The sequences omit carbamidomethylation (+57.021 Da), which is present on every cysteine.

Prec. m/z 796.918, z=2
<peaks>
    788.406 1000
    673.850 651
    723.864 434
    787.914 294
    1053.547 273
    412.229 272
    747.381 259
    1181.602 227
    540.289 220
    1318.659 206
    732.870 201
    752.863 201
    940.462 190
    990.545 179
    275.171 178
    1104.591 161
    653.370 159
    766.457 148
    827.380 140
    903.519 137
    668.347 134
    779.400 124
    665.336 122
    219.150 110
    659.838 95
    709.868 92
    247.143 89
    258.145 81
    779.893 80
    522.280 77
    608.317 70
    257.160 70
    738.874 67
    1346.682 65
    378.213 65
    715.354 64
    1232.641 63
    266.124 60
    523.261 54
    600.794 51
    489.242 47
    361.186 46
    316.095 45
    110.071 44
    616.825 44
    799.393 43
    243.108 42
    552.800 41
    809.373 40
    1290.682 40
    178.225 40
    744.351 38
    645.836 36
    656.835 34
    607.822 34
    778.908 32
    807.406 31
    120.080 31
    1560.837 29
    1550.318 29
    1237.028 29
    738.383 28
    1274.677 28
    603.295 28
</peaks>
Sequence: VFNQNSHLIQHQK
Estimated probability: 0.99
Mods: none
Formula: C70H109N23O20
Bond coverage: 12 of 12
Neutral mass: 1591.821 Da
Identified fragments: y2 +QK at 275.171 | y3 +H at 412.229 | y4 +Q at 540.289 | y5 +I at 653.370 | y6 +L at 766.457 | y7 +H at 903.519 | y8 +S at 990.545 | y9 +N at 1104.591 | y9^2 at 552.800 | y10 +Q at 1232.641 | y10^2 at 616.825 | y11 +N at 1346.682 | y11^2 at 673.850 | y12^2 +F at 747.381 | b2 +VF at 247.143 | b3 +N at 361.186 | b4 +Q at 489.242 | b5 +N at 603.295 | b7 +SH at 827.380 | b8 +L at 940.462 | b9 +I at 1053.547 | b10 +Q at 1181.602 | b11 +H at 1318.659 | b11^2 at 659.838 | b12^2 +Q at 723.864 | y2-H2O at 257.160 | y2-NH3 at 258.145 | y4-H2O at 522.280 | y4-NH3 at 523.261 | y10-H2O^2 at 607.822 | y10-NH3^2 at 608.317 | y11-NH3^2 at 665.336 | y12-H2O^2 at 738.383 | y12-NH3^2 at 738.874 | b7-H2O at 809.373 | b12-NH3^2 at 715.354 | a2 at 219.150 | prec-H2O^2 at 787.914 | prec-NH3^2 at 788.406 | internal NQ at 243.108 | internal QH at 266.124 | imm(H) at 110.071 | imm(F) at 120.080

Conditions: Experimental condition: run type: standard. Fragmentation was carried out by HCD. Sample: chemically synthesised peptides.